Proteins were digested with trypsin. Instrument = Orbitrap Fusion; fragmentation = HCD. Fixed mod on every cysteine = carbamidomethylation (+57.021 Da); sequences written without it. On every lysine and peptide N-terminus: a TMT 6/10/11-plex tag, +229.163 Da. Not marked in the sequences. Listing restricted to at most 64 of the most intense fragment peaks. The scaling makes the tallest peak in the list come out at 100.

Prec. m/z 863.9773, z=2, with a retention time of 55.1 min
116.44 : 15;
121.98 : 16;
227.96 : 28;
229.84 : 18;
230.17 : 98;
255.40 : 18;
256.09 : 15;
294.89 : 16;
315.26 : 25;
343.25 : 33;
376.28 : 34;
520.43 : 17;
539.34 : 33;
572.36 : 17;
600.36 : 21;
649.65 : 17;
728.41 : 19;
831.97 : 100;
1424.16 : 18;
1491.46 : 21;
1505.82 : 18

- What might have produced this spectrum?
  {"IQEQM(ox)AEIYK": "99%"}

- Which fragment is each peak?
  230.17 -> cleaved tag | 315.26 -> a1 | 343.25 -> b1 | 376.28 -> y1 | 539.34 -> y2 | 572.36 -> a3 | 600.36 -> b3 | 728.41 -> b4 | 831.97 -> p-CH4SO++

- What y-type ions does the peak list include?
  y1 and y2.

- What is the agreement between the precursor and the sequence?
  From the calculated m/z, 863.9761, an error of +1.4 ppm follows.